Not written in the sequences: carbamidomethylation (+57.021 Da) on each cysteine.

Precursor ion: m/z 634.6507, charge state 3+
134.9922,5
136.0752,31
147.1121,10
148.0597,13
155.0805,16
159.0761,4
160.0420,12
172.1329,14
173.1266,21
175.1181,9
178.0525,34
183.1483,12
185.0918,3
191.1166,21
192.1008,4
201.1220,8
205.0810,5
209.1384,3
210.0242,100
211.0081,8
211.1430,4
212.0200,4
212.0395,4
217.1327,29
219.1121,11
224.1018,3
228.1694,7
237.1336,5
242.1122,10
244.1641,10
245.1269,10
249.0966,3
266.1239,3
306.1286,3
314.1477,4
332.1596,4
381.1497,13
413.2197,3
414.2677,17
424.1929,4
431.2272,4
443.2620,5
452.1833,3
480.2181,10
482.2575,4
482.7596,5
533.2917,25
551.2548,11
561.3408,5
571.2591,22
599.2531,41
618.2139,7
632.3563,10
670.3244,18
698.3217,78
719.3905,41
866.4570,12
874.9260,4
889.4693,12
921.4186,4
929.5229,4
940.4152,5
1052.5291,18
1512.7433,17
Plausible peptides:
#1 FADQHVPGSPFSVKVTGE, 0.99
Chemical formula: C86H128N22O27 | Precursor mass error: -0.9 ppm | Intensity explained: 44% | Precursor neutral mass: 1900.930 Da | Residues the ladder does not order: F1-A2, D3-H5, P7-S9, K14-V15
Assignments:
134.9922,5 = none
136.0752,31 = none
147.1121,10 = none
148.0597,13 = y1+
155.0805,16 = none
159.0761,4 = none
160.0420,12 = none
172.1329,14 = none
173.1266,21 = none
175.1181,9 = none
178.0525,34 = none
183.1483,12 = none
185.0918,3 = none
191.1166,21 = a2+
192.1008,4 = none
201.1220,8 = none
205.0810,5 = y2+
209.1384,3 = none
210.0242,100 = none
211.0081,8 = none
211.1430,4 = none
212.0200,4 = none
212.0395,4 = none
217.1327,29 = none
219.1121,11 = b2+
224.1018,3 = internal-PGS-H2O
228.1694,7 = none
237.1336,5 = none
242.1122,10 = internal-PGS
244.1641,10 = none
245.1269,10 = none
249.0966,3 = none
266.1239,3 = none
306.1286,3 = y3+
314.1477,4 = internal-SPF-H2O
332.1596,4 = internal-SPF
381.1497,13 = internal-DQH
413.2197,3 = none
414.2677,17 = internal-SVKV
424.1929,4 = none
431.2272,4 = internal-PFSV
443.2620,5 = none
452.1833,3 = internal-ADQH
480.2181,10 = internal-DQHV
482.2575,4 = y9++
482.7596,5 = none
533.2917,25 = y5+
551.2548,11 = none
561.3408,5 = none
571.2591,22 = a5+
599.2531,41 = b5+
618.2139,7 = none
632.3563,10 = y6+
670.3244,18 = a6+
698.3217,78 = b6+
719.3905,41 = y7+
866.4570,12 = y8+
874.9260,4 = none
889.4693,12 = none
921.4186,4 = b9-H2O+
929.5229,4 = none
940.4152,5 = none
1052.5291,18 = none
1512.7433,17 = none

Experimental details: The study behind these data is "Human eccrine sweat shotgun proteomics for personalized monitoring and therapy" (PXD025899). This sample is of Homo sapiens origin. Protein cleavage by trypsin. Measurements were performed with Q Exactive Plus as the instrument. The software merged each recognised isotope cluster into one peak at charge 1.